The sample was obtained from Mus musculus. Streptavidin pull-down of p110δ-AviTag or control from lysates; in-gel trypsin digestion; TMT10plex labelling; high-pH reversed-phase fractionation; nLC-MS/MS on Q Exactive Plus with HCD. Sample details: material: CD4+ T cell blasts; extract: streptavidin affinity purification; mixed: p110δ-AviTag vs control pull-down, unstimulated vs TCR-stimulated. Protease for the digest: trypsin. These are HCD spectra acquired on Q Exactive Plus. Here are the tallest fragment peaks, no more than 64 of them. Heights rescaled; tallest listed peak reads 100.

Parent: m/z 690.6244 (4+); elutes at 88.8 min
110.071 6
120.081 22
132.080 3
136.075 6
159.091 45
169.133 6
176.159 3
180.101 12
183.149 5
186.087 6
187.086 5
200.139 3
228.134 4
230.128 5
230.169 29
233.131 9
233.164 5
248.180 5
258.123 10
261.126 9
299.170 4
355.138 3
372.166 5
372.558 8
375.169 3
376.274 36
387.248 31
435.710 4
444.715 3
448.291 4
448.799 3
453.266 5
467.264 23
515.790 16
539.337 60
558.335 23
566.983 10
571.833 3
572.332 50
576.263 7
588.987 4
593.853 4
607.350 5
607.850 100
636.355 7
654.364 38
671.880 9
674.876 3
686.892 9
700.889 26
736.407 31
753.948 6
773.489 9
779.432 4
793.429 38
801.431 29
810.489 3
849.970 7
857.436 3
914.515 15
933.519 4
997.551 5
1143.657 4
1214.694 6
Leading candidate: [TMT6plex]-K[TMT6plex]ADC[Carbamidomethyl]PIAWANLM[Oxidation]LFDYK[TMT6plex] - 99%
Molecular formula: C119[13C]12H202N25[15N]3O32S2 | Calculated monoisotopic mass: 2758.4795 Da | Precursor mass error: -4.0 ppm | Backbone bonds with an ion: 14 of 16 | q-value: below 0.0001 | Neutral mass: 2758.468 Da
Fragment annotation: y1 at 376.274, y2 at 539.337, y3 at 654.364, y4 at 801.431, y5 at 914.515, b3 at 773.489, b3(2+) at 387.248, b4 at 933.519, b4(2+) at 467.264, b5(2+) at 515.790, b6 at 1143.657, b6(2+) at 572.332, b7 at 1214.694, b7(2+) at 607.850, b8(2+) at 700.889, b9(2+) at 736.407, b10(2+) at 793.429, b11(2+) at 849.970, y3-H2O at 636.355, y6-CH4SO at 997.551, int AN at 186.087, int NL-CO at 200.139, int NL at 228.134, int AW-CO at 230.128, int LM[Oxidation]-CO at 233.131, int AW at 258.123, int LM[Oxidation] at 261.126, int ANL at 299.170, int WAN at 372.166, int NLM[Oxidation] at 375.169, imm. F at 120.081, imm. Y at 136.075, imm. W at 159.091, whole tag at 230.169